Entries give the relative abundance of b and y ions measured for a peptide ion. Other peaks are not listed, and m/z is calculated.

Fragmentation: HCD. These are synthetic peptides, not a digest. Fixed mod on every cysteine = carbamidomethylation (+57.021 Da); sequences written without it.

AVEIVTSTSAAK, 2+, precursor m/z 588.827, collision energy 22
147.113 : 55 y1
171.113 : 846 b2
218.150 : 52 y2
289.187 : 50 y3
300.155 : 1000 b3
333.177 : 16 y7^2
376.219 : 87 y4
382.711 : 86 y8^2
413.239 : 666 b4
439.253 : 22 y9^2
477.267 : 136 y5
503.774 : 350 y10^2
512.308 : 320 b5
553.309 : 41 y11^2
564.299 : 327 y6
613.356 : 85 b6
665.346 : 789 y7
700.388 : 11 b7
764.415 : 742 y8
801.435 : 5 b8
877.499 : 335 y9
888.467 : 3 b9
959.504 : 2 b10
1006.542 : 374 y10
1030.542 : 9 b11
1105.610 : 2 y11

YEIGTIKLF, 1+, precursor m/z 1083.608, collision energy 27
279.170 : 22 y2
293.113 : 135 b2
406.197 : 107 b3
407.265 : 436 y3
463.219 : 42 b4
520.349 : 126 y4
564.266 : 287 b5
621.397 : 43 y5
677.350 : 239 b6
678.419 : 136 y6
791.503 : 193 y7
805.445 : 204 b7
918.529 : 1000 b8
920.545 : 15 y8

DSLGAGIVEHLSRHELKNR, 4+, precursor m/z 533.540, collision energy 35
175.119 : 289 y1
203.066 : 463 b2
265.674 : 13 y4^2
289.162 : 48 y2
316.150 : 22 b3
330.195 : 8 y5^2
373.172 : 47 b4
398.725 : 43 y6^2
417.257 : 44 y3
430.578 : 219 y10^3
444.209 : 10 b5
473.592 : 94 y11^3
476.775 : 38 y7^2
506.615 : 295 y12^3
520.291 : 260 y8^2
530.341 : 124 y4
544.309 : 111 y13^3
563.317 : 397 y14^3
572.301 : 5 b16^3
576.833 : 286 y9^2
586.996 : 229 y15^3
606.003 : 465 y16^3
614.314 : 9 b7
643.697 : 43 y17^3
645.363 : 567 y10^2
659.383 : 39 y5
709.884 : 633 y11^2
759.418 : 1000 y12^2
796.442 : 55 y6
815.960 : 93 y13^2
844.471 : 303 y14^2
879.990 : 56 y15^2
908.500 : 152 y16^2

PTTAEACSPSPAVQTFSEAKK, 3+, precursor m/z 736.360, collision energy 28
147.113 : 124 y1
199.108 : 284 b2
275.208 : 61 y2
300.155 : 91 b3
346.245 : 105 y3
371.193 : 167 b4
405.721 : 38 y7^2
469.751 : 81 y8^2
475.287 : 28 y4
500.235 : 292 b5
519.285 : 151 y9^2
562.320 : 140 y5
571.272 : 229 b6
603.330 : 1000 y11^2
646.846 : 42 y12^2
695.372 : 478 y13^2
709.388 : 209 y6
731.303 : 186 b7
738.888 : 254 y14^2
810.436 : 461 y7
818.904 : 223 y15^2
854.422 : 306 y16^2
918.943 : 177 y17^2
938.494 : 471 y8
954.462 : 151 y18^2
1002.420 : 303 b10
1004.986 : 318 y19^2
1037.563 : 216 y9
1055.510 : 146 y20^2
1108.600 : 102 y10
1170.510 : 182 b12
1205.652 : 391 y11
1269.578 : 73 b13
1292.684 : 75 y12
1389.737 : 172 y13
1476.769 : 37 y14

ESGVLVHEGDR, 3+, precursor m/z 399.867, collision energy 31
175.119 : 132 y1
217.082 : 10 b2
290.146 : 2 y2
307.138 : 1000 y5^2
347.167 : 171 y3
356.672 : 298 y6^2
413.214 : 386 y7^2
462.749 : 62 y8^2
476.210 : 364 y4
491.259 : 134 y9^2
534.775 : 28 y10^2
613.269 : 594 y5
712.337 : 190 y6
825.421 : 89 y7

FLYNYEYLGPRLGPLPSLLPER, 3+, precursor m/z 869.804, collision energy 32
175.119 : 129 y1
261.160 : 573 b2
401.214 : 101 y3
406.237 : 51 y7^2
424.223 : 64 b3
514.298 : 36 y4
538.266 : 38 b4
627.382 : 31 y5
701.329 : 32 b5
714.414 : 73 y6
722.935 : 145 y13^2
751.446 : 704 y14^2
807.988 : 424 y15^2
811.467 : 242 y7
889.520 : 542 y16^2
954.041 : 537 y17^2
1021.604 : 42 y9
1035.573 : 603 y18^2
1078.625 : 66 y10
1092.594 : 714 y19^2
1174.126 : 1000 y20^2
1191.710 : 36 y11
1230.668 : 72 y21^2